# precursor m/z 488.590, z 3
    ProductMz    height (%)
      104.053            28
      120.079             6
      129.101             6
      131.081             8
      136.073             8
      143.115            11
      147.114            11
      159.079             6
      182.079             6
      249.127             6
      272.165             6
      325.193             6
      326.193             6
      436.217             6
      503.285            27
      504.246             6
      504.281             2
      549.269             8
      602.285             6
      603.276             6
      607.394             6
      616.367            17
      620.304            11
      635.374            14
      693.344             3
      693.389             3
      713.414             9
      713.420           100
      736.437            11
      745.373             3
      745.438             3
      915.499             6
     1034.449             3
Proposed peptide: ASIYNAMPLAGVEK, probability 0.99
Formula: C65H106N16O20S | Calculated monoisotopic mass: 1462.7490 Da | Explained intensity: 69% | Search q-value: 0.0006
Assignments:
mz,ion
147.114,y1
503.285,y5
616.367,y6
713.420,y7
915.499,y9
159.079,b2
272.165,b3
549.269,b5
620.304,b6
602.285,b6-H2O
603.276,b6-NH3
131.081,a2
104.053,imm. M
136.073,imm. Y

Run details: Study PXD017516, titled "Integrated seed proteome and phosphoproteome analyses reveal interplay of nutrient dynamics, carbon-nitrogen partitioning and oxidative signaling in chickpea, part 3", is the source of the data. The sample originates from Cicer arietinum. Phosphoproteome study of chickpea seeds across three sequential developmental phases (nutrient synthesis, accumulation and utilization), spanning the photoheterotrophic developing seed to mature and germinating seeds. TiO2-enriched phosphopeptides from each phase were analysed in triplicate. Protein digestion was performed with trypsin. Acquired on TripleTOF 6600.